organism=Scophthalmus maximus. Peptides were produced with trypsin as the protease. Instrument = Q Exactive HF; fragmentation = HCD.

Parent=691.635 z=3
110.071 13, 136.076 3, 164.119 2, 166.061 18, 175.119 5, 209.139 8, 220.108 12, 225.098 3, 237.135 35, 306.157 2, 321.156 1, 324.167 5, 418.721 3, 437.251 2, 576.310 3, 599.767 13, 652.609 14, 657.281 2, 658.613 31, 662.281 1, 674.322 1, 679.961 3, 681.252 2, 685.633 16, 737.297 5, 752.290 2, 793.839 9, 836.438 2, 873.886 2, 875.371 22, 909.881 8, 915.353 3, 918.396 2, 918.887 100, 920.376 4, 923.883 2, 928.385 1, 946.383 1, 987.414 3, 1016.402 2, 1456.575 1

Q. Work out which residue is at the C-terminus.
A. Arginine (R)

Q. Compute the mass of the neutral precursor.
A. (m/z − 1.00728) × 3 = 2071.883 Da.

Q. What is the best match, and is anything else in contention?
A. VHSYLC(cam)DC(cam)SDRNEVYR - 99%

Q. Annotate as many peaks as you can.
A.
mz,ion
918.89,y14^2
237.14,b2
658.61,y15^3
875.37,b7
685.63,prec-H2O^3
599.77,y9^2
110.07,imm(H)
793.84,y12^2
209.14,a2
909.88,y14-H2O^2
737.30,y11^2
324.17,b3
175.12,y1
225.10,HS internal
418.72,y6^2
987.41,y15^2
136.08,imm(Y)
306.16,b3-H2O
836.44,y6
437.25,y3
657.28,y10^2
321.16,y2-NH3